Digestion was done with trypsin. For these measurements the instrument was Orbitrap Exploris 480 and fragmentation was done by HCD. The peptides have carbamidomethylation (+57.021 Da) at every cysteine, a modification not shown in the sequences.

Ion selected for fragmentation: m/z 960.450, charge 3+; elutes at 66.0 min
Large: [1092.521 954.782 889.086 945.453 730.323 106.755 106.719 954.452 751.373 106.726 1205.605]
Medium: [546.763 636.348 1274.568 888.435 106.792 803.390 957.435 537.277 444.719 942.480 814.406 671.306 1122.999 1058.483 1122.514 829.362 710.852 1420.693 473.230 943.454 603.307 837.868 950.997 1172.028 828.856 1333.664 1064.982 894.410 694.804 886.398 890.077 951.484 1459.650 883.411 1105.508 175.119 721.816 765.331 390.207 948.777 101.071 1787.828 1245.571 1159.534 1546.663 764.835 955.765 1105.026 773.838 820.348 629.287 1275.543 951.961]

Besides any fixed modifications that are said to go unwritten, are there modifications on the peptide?
No reportable modification.

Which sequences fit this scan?
- VDNRADNTATTDNASQIFGHDVFTNR (99%)

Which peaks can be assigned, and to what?
101.071: immonium Q, 175.119: y(1), 390.207: y(3), 444.719: y(7)(2+), 473.230: y(8)(2+), 537.277: y(4), 546.763: y(9)(2+), 603.307: y(10)(2+), 636.348: y(5), 671.306: b(6), 694.804: b(13)(2+), 710.852: y(12)(2+), 721.816: b(14)-NH3(2+), 730.323: b(14)(2+), 751.373: y(6), 764.835: b(15)-H2O(2+), 765.331: b(15)-NH3(2+), 773.838: b(15)(2+), 803.390: y(14)(2+), 828.856: b(16)-H2O(2+), 829.362: b(16)-NH3(2+), 837.868: b(16)(2+), 886.398: b(8), 888.435: y(7), 889.086: y(24)(3+), 894.410: b(17)(2+), 945.453: y(8), 954.452: parent-H2O(3+), 954.782: parent-NH3(3+), 957.435: b(9), 1058.483: b(10), 1064.982: b(20)(2+), 1092.521: y(9), 1105.026: y(20)(2+), 1159.534: b(11), 1172.028: b(22)(2+), 1205.605: y(10), 1245.571: b(23)(2+), 1274.568: b(12), 1333.664: y(11), 1420.693: y(12), 1459.650: b(14), 1546.663: b(15), 1787.828: b(17)